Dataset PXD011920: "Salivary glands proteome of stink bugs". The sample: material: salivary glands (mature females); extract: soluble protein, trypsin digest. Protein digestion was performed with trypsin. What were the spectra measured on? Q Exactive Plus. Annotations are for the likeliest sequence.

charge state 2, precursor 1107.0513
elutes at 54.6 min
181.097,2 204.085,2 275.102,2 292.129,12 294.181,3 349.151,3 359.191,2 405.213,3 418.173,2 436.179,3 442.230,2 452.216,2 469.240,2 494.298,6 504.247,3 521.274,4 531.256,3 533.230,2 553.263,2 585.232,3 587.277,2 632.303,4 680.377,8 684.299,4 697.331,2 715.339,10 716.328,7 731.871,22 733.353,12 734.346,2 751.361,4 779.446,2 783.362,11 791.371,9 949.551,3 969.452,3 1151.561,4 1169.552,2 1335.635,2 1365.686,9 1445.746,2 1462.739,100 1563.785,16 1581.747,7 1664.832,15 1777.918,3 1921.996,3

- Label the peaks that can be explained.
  {"294.181": "y(2) +FK", "494.298": "y(4) +TV", "680.377": "y(5) +W", "779.446": "y(6) +V", "949.551": "y(8) +AV", "1365.686": "y(12)", "1462.739": "y(13) +P", "731.871": "y(13)^2", "1563.785": "y(14) +T", "1664.832": "y(15) +T", "1777.918": "y(16) +L", "292.129": "b(2) +YQ", "349.151": "b(3) +G", "436.179": "b(4) +S", "751.361": "b(7) +LTT", "275.102": "b(2)-NH3", "418.173": "b(4)-H2O", "531.256": "b(5)-H2O", "632.303": "b(6)-H2O", "733.353": "b(7)-H2O", "359.191": "int GSLT", "585.232": "int PPCSEA"}

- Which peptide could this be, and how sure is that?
  YQGSLTTPPCSEAVVWTVFK (near certain)